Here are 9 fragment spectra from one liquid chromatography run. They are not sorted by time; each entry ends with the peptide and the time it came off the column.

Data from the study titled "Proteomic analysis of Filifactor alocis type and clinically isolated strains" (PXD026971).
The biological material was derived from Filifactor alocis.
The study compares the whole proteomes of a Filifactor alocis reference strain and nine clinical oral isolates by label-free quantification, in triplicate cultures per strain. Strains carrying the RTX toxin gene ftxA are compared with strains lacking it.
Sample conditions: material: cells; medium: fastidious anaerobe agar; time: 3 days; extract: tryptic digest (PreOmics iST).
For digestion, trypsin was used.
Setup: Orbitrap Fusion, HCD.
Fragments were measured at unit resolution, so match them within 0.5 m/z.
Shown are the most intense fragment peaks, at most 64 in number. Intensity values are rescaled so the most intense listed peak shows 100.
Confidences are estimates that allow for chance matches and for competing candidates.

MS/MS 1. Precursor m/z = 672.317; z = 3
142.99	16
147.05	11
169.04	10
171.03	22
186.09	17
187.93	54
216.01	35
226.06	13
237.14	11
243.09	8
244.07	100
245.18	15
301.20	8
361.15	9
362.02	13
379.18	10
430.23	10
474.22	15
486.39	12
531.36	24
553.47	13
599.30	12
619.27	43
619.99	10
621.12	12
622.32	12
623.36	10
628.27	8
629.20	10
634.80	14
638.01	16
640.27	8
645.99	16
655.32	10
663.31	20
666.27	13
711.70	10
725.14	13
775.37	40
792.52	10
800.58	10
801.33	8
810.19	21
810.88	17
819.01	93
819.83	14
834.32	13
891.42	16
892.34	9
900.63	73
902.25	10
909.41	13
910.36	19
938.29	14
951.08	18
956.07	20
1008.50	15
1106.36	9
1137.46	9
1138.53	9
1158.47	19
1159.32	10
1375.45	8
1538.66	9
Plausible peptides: {"NTYSTSSHEVNTYTSVPK": "firm, 99%"}
Fragment assignments:
* 147.05 = y1
* 187.93 = a2
* 216.01 = b2
* 226.06 = y2-18
* 244.07 = y2
* 361.15 = b3-18
* 362.02 = b3-17
* 379.18 = b3
* 430.23 = y4
* 531.36 = y5
* 628.27 = y17-18^3
* 638.01 = y11^2
* 666.27 = precursor-18^3
* 725.14 = y13^2
* 775.37 = y14^2
* 819.01 = y15^2
* 891.42 = y8-18 or y16-18^2
* 900.63 = y16^2
* 909.41 = y8
* 951.08 = y17^2
* 1008.50 = y9
* 1106.36 = b10
* 1137.46 = y10
Recorded at 41.4 min

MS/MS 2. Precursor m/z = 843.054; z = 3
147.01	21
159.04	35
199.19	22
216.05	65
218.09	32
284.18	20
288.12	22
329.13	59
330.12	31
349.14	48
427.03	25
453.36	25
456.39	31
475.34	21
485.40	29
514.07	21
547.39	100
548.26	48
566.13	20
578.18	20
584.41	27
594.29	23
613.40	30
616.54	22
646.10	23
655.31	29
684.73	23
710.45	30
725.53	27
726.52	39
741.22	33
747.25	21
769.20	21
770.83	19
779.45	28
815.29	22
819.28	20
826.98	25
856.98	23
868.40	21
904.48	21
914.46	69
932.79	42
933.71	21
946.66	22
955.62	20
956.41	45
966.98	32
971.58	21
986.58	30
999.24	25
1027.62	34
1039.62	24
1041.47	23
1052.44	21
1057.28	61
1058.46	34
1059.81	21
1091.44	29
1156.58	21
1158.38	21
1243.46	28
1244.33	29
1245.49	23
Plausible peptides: {"TNLLAAAAGENEEWTDMYPTMAK": "firm, 99%"}
Fragment assignments:
* 147.01 = y1
* 159.04 = imm(W)
* 216.05 = b2
* 218.09 = y2
* 329.13 = b3
* 349.14 = y3
* 514.07 = b11^2
* 547.39 = y5
* 548.26 = y5 iso1
* 578.18 = b12^2
* 584.41 = b6
* 655.31 = b7
* 710.45 = y6
* 726.52 = b8
* 956.41 = y8
* 1039.62 = b19^2
* 1057.28 = y9
* 1058.46 = y9 iso1
* 1156.58 = y21^2
* 1243.46 = y10
Recorded at 92.8 min

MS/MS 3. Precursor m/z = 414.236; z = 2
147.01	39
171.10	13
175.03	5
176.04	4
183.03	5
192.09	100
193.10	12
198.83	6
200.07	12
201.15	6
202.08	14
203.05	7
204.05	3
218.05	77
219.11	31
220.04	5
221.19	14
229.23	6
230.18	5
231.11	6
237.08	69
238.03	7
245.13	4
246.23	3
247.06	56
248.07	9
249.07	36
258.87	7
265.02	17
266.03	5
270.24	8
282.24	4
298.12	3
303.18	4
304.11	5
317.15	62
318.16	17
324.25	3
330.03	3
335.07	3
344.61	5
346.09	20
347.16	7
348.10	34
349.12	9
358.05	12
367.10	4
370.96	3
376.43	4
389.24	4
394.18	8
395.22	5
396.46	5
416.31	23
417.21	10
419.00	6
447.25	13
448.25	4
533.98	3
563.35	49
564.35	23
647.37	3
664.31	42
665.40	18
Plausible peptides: {"YTFVVAK": "firm, 99%"}
Fragment assignments:
* 147.01 = y1
* 200.07 = y2-18
* 218.05 = y2
* 237.08 = a2
* 247.06 = b2-18
* 265.02 = b2
* 317.15 = y3
* 394.18 = b3-18
* 416.31 = y4
* 563.35 = y5
* 564.35 = y5 iso1
* 647.37 = y6-17
* 664.31 = y6
* 665.40 = y6 iso1
Recorded at 48.3 min

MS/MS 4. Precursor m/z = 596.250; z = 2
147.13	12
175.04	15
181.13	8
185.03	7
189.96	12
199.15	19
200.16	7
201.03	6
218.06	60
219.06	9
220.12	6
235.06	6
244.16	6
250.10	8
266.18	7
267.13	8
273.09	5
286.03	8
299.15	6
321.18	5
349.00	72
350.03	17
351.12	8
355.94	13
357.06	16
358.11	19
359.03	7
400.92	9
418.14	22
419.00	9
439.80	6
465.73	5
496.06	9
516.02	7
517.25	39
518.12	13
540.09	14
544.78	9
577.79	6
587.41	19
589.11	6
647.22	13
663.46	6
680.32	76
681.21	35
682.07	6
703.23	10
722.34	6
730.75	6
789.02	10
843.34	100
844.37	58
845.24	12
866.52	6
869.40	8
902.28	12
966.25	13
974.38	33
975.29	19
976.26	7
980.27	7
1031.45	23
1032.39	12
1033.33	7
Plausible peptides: {"C[Carbamidomethyl]GMYYVNER": "firm, 99%"}
Fragment assignments:
* 175.04 = y1
* 189.96 = a2
* 218.06 = b2
* 250.10 = y4-18^2
* 286.03 = y2-18
* 321.18 = a3
* 349.00 = b3
* 350.03 = b3 iso1
* 418.14 = y3
* 517.25 = y4
* 518.12 = y4 iso1
* 587.41 = precursor-18^2
* 647.22 = a5
* 680.32 = y5
* 681.21 = y5 iso1
* 843.34 = y6
* 844.37 = y6 iso1
* 974.38 = y7
* 975.29 = y7 iso1
* 1031.45 = y8
* 1032.39 = y8 iso1
Recorded at 43.4 min

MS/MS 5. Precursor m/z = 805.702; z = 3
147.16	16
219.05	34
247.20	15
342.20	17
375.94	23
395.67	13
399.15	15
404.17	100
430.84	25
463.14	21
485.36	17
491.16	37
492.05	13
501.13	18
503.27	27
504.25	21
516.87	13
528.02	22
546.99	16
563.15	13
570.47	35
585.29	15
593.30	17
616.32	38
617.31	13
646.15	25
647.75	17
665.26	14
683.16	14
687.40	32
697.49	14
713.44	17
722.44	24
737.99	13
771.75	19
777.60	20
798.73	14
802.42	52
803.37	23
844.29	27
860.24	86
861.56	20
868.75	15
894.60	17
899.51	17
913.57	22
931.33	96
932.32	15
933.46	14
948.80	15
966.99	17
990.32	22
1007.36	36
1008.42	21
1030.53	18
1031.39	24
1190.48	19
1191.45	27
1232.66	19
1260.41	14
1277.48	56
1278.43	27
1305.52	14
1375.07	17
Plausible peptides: {"DM[Oxidation]EVALNAFMSC[Carbamidomethyl]VEDALVAGEK": "good, 95%", "DMEVALNAFM[Oxidation]SC[Carbamidomethyl]VEDALVAGEK": "speculative, 5%"}
Too few site-determining ions to place the modification firmly.
Fragment assignments, assuming the first:
* 147.16 = y1
* 404.17 = y4
* 430.84 = b8^2
* 463.14 = a4
* 491.16 = b4
* 492.05 = b4 iso1
* 503.27 = y5
* 616.32 = y6
* 617.31 = y6 iso1
* 687.40 = y7
* 802.42 = y8
* 803.37 = y8 iso1
* 860.24 = b8
* 931.33 = y9
* 932.32 = y9 iso1
* 1007.36 = b9
* 1008.42 = b9 iso1
* 1030.53 = y10
* 1190.48 = y11
* 1277.48 = y12
* 1278.43 = y12 iso1
Recorded at 108.7 min

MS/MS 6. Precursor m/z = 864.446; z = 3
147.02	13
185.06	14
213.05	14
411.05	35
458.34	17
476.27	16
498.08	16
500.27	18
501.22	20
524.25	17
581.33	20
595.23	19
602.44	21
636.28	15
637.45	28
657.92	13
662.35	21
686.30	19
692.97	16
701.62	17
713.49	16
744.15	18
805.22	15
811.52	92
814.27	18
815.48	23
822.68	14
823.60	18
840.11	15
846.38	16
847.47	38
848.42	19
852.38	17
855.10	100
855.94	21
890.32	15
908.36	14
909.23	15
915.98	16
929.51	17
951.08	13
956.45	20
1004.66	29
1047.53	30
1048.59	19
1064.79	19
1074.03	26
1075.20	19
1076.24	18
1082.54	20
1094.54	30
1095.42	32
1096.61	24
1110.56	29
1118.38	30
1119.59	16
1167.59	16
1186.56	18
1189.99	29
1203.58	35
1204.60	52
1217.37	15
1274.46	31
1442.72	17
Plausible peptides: {"IVSEEREFAGVGIEANDLSVSIEK": "firm, 98%"}
Fragment assignments:
* 147.02 = y1
* 185.06 = a2
* 213.05 = b2
* 458.34 = y4-18
* 476.27 = y4
* 662.35 = y6
* 890.32 = y8
* 909.23 = b17^2
* 956.45 = b18-18^2
* 1004.66 = y9
* 1082.54 = y20^2
* 1118.38 = b10
* 1186.56 = y11-18
* 1189.99 = y22^2
* 1204.60 = y11
* 1274.46 = b12
Recorded at 78.7 min

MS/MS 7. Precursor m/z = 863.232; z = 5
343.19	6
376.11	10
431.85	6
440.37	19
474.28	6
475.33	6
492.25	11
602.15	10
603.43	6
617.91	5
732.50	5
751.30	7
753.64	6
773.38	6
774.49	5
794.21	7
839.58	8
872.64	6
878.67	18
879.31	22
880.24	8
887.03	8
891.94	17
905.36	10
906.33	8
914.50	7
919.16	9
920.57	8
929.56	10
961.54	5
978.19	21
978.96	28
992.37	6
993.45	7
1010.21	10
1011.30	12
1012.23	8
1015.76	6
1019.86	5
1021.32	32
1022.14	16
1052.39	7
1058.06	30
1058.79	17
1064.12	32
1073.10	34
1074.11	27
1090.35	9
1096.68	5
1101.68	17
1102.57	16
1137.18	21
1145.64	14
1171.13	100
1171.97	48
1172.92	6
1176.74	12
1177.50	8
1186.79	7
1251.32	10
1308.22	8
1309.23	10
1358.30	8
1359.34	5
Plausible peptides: {"QHILMQQMLQEFAVNEVKPLAADVDEEERFPEETVAK": "firm, 99%"}
Fragment assignments:
* 376.11 = b6^2
* 440.37 = b7^2
* 474.28 = b4-18
* 492.25 = b4
* 603.43 = y10^2
* 732.50 = y12^2
* 751.30 = b6
* 773.38 = y7
* 839.58 = y14^2
* 879.31 = b7
* 880.24 = b7 iso1
* 905.36 = y24^3
* 978.19 = y26^3
* 992.37 = b8-18
* 1010.21 = b8
* 1021.32 = y27^3
* 1064.12 = y28^3 or y19-18^2
* 1073.10 = y19^2
* 1101.68 = y29^3
* 1137.18 = y20^2
* 1186.79 = y21^2
* 1251.32 = y22^2 or b10
* 1308.22 = y23^2
* 1309.23 = b23-18^2
Recorded at 94.7 min

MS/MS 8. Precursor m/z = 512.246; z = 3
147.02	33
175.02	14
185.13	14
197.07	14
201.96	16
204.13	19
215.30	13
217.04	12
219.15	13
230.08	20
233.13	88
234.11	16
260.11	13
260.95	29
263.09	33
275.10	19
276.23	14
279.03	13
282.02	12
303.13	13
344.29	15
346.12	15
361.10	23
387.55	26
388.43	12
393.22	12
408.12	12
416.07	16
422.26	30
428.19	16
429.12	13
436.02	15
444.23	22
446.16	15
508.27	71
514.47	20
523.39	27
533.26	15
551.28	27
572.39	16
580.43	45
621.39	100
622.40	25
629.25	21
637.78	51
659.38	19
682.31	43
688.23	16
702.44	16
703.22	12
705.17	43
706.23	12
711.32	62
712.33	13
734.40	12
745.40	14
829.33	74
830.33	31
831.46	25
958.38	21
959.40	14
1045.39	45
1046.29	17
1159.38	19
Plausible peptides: {"IFDNSEFMEFKK": "firm, 99%"}
Fragment assignments:
* 147.02 = y1
* 233.13 = a2
* 260.95 = b2
* 275.10 = y2
* 422.26 = y3
* 523.39 = y8^2
* 533.26 = y4-18
* 551.28 = y4
* 580.43 = y9^2
* 637.78 = y10^2
* 682.31 = y5
* 688.23 = b6-18
* 711.32 = y11^2
* 829.33 = y6
* 830.33 = y6 iso1
* 958.38 = y7
* 959.40 = y7 iso1
* 1045.39 = y8
* 1046.29 = y8 iso1
* 1159.38 = y9
Recorded at 67.0 min

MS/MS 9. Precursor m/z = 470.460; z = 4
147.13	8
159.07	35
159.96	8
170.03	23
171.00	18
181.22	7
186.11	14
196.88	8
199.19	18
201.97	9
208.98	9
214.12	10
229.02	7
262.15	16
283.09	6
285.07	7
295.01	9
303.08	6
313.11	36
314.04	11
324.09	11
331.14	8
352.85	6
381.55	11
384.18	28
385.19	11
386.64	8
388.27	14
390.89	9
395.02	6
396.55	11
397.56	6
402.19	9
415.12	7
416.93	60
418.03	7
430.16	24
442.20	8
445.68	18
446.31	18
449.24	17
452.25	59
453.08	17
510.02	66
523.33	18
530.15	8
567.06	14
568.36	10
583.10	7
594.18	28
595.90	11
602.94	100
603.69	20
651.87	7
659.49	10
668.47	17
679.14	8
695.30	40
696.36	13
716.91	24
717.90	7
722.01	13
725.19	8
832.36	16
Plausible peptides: {"ESNVNMWDAHGDGYRK": "firm, 99%"}
Fragment assignments:
* 147.13 = y1
* 159.07 = imm(W)
* 262.15 = y4^2
* 313.11 = b3-18
* 331.14 = b3
* 402.19 = a4 or y10^3
* 416.93 = y7^2
* 430.16 = b4
* 449.24 = y3-17
* 452.25 = y8^2
* 510.02 = y9^2
* 523.33 = y4
* 602.94 = y10^2
* 668.47 = y11^2
* 695.30 = y6
* 696.36 = y6 iso1
* 725.19 = y12^2
* 832.36 = y7
Recorded at 39.1 min